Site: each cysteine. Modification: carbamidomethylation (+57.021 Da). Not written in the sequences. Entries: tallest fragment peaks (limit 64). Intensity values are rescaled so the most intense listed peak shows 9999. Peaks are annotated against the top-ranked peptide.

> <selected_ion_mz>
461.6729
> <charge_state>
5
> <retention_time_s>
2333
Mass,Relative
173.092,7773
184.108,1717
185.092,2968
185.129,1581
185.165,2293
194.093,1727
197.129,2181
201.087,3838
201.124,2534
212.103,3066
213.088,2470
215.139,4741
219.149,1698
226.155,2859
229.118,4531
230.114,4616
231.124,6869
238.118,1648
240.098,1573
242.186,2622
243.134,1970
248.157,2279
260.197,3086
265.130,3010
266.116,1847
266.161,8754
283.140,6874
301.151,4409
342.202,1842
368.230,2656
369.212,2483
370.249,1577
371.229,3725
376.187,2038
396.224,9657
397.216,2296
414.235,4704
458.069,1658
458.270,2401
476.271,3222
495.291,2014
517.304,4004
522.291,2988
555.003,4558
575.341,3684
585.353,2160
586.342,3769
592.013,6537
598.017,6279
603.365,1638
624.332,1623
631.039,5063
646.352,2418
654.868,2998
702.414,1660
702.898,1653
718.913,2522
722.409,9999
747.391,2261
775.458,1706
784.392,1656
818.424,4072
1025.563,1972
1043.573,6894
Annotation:
mz,ion
396.224,b4-H2O
266.161,int KH
173.092,int TA
1043.573,y9
283.140,b3-H2O
598.017,y15+++
631.039,y16+++
215.139,int EL-CO
414.235,b4
230.114,b2
555.003,y14+++
229.118,int VE
301.151,b3
818.424,y7
517.304,y4
586.342,y10++
371.229,y3-NH3
260.197,y2
212.103,b2-H2O
654.868,y11++
522.291,y9++
226.155,int KP
242.186,y2-H2O
201.124,int VE-CO
718.913,y12++
213.088,b2-NH3
458.270,parent-NH3^5
747.391,y6
495.291,b5-H2O
1025.563,y9-H2O
243.134,int EL
342.202,int LVE
775.458,y13++
458.069,parent-H2O^5
624.332,b6-H2O
185.129,int AL
370.249,y3-H2O
Sequences that fit: {"QTALVELLKHKPKATEEQLK": "99%"}
Formula: C103H178N28O31; Error: +3.0 ppm; Organism: Bos taurus; Residues the ladder does not order: Q1-T2, P12-K13, T15-E16, E17-Q18, L19-K20

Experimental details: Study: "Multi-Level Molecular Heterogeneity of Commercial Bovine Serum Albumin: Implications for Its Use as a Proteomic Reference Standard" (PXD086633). This one is from Bos taurus. The sample: material: commercial serum albumin preparation; commercial source: Sigma-Aldrich; extract: reduced, carbamidomethylated, trypsin digest. Digestion was done with trypsin. Peptides were fragmented with HCD and the spectra were recorded on Q Exactive.